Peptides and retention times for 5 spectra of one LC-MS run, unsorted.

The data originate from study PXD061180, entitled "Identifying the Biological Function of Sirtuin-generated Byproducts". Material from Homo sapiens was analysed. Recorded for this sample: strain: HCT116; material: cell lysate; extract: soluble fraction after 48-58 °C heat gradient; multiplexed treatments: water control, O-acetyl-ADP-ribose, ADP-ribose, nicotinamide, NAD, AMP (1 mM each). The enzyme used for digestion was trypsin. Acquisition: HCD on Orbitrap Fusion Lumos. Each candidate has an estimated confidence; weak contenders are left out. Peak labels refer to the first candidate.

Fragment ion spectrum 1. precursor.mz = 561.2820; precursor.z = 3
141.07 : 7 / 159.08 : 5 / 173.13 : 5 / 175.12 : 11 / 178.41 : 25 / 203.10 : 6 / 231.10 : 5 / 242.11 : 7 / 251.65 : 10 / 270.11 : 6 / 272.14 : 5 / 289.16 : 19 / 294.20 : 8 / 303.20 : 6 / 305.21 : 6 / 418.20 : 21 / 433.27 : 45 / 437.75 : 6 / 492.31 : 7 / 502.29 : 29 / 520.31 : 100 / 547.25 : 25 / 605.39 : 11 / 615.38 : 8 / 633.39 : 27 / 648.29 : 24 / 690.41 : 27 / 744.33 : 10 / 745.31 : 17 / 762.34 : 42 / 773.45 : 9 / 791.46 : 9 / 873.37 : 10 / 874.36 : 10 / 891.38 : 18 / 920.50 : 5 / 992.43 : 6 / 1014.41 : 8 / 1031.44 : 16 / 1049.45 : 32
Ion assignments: 141.07 -> int. GT-H2O, 159.08 -> int. GT, 175.12 -> y1, 203.10 -> int. TE-CO, 231.10 -> int. TE, 272.14 -> y2-NH3, 289.16 -> y2, 305.21 -> intact tag, 418.20 -> y3, 433.27 -> b1, 492.31 -> a2, 502.29 -> b2-H2O, 520.31 -> b2, 547.25 -> y4, 605.39 -> a3, 615.38 -> b3-H2O, 633.39 -> b3, 648.29 -> y5, 690.41 -> b4, 744.33 -> y6-H2O, 745.31 -> y6-NH3, 762.34 -> y6, 773.45 -> b5-H2O, 791.46 -> b5, 873.37 -> y7-H2O, 874.36 -> y7-NH3, 891.38 -> y7, 920.50 -> b6, 992.43 -> y8, 1031.44 -> y9-H2O, 1049.45 -> y9
Sequence: [+304.2071]-QSIGTENTEENR
Estimated confidence: very high, 99%
Recorded at 9.8 min

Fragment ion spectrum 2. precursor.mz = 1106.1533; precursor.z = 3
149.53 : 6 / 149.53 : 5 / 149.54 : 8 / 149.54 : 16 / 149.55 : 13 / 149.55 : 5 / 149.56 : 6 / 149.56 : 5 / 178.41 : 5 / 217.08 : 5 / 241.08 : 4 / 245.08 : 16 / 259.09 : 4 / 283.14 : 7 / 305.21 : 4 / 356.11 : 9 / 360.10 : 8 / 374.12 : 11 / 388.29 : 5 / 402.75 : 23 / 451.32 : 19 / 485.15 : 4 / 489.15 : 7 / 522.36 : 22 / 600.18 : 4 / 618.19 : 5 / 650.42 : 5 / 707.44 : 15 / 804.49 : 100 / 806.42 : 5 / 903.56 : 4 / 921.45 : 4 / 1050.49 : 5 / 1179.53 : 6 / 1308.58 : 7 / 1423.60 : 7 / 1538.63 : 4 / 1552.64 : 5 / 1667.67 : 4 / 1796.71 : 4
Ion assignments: 217.08 -> a2, 241.08 -> int. EE-H2O, 245.08 -> b2, 259.09 -> int. EE, 283.14 -> int. PGQ, 305.21 -> intact tag, 356.11 -> int. EDE-H2O, 360.10 -> b3, 374.12 -> int. EDE, 402.75 -> y5++, 451.32 -> y1, 489.15 -> b4, 522.36 -> y2, 600.18 -> b5-H2O, 618.19 -> b5, 650.42 -> y3, 707.44 -> y4, 804.49 -> y5, 806.42 -> int. EEDK[+304.2071], 903.56 -> y6, 1538.63 -> b10, 1667.67 -> b11, 1796.71 -> b12
Sequence: DEDEEDEEDK[+304.2071]EEDEEEDVPGQAK[+304.2071]
Estimated confidence: very high, 98%
Recorded at 14.2 min

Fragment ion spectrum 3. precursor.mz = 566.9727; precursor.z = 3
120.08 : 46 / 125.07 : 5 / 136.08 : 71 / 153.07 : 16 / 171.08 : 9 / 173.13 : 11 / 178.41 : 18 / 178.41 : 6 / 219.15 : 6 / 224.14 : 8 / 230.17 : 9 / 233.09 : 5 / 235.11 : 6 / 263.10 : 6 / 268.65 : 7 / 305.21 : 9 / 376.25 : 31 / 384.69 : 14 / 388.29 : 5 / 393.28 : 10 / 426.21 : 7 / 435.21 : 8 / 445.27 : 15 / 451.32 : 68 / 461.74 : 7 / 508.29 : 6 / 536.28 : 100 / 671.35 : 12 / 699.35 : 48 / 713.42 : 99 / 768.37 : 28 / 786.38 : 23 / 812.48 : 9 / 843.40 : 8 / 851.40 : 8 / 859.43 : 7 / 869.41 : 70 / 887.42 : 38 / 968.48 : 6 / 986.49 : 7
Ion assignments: 120.08 -> immonium F, 136.08 -> immonium Y, 235.11 -> int. FD-CO, 263.10 -> int. FD, 305.21 -> intact tag, 376.25 -> b1, 451.32 -> y1, 508.29 -> a2, 536.28 -> b2, 671.35 -> a3, 699.35 -> b3, 713.42 -> y3, 768.37 -> b4-H2O, 786.38 -> b4, 812.48 -> y4, 859.43 -> a5, 869.41 -> b5-H2O, 887.42 -> b5, 968.48 -> b6-H2O, 986.49 -> b6
Sequence: [+304.2071]-AC[+57.0215]YSTVFDK[+304.2071]
Estimated confidence: very high, 99%
Recorded at 35.2 min

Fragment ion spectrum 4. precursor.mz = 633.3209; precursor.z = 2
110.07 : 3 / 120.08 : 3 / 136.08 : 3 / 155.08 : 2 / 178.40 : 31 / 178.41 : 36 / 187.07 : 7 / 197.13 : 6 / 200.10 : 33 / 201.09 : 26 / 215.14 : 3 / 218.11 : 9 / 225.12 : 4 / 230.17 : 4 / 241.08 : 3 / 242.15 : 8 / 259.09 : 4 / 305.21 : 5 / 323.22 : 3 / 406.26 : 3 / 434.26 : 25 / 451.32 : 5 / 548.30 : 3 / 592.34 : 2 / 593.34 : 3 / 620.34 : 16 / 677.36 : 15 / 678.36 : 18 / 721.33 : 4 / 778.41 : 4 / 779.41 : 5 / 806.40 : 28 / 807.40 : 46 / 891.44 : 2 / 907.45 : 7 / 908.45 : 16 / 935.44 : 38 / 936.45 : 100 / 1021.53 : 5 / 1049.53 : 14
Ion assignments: 200.10 -> y2-H2O, 201.09 -> y2-NH3, 218.11 -> y2, 305.21 -> intact tag, 406.26 -> a1, 434.26 -> b1, 592.34 -> a2, 620.34 -> b2, 677.36 -> b3, 778.41 -> a4, 806.40 -> b4, 907.45 -> a5, 935.44 -> b5
Sequence: [+304.2071]-EWGEELQA
Estimated confidence: very high, 99%
Recorded at 36.9 min

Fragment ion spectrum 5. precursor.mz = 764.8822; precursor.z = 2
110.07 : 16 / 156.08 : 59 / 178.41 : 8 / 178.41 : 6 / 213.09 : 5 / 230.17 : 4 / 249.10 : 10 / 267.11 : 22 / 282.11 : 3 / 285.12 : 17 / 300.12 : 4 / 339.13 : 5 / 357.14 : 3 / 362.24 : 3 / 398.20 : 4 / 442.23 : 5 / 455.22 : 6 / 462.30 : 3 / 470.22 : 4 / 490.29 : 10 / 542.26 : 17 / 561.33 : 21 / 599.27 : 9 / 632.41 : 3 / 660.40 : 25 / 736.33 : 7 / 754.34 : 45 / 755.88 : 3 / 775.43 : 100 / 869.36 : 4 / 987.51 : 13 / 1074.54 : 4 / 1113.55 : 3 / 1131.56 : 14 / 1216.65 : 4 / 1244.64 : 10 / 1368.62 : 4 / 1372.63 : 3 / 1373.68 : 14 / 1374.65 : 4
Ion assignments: 110.07 -> immonium H, 156.08 -> y1, 213.09 -> int. DP, 267.11 -> y2-H2O, 282.11 -> int. PDS-H2O, 285.12 -> y2, 300.12 -> int. PDS, 357.14 -> int. PDSG, 362.24 -> b1, 398.20 -> y3, 455.22 -> y4, 462.30 -> a3, 470.22 -> int. PDSGL, 490.29 -> b3, 542.26 -> y5, 561.33 -> b4, 599.27 -> int. PDSGLE, 632.41 -> a5, 660.40 -> b5, 736.33 -> y7-H2O, 754.34 -> y7, 755.88 -> precursor-H2O++, 775.43 -> b6, 869.36 -> y8, 987.51 -> b8, 1074.54 -> b9, 1113.55 -> b10-H2O, 1131.56 -> b10, 1216.65 -> a11, 1244.64 -> b11, 1373.68 -> b12
Sequence: [+304.2071]-GGAAVDPDSGLEH
Estimated confidence: very high, 99%
Recorded at 14.4 min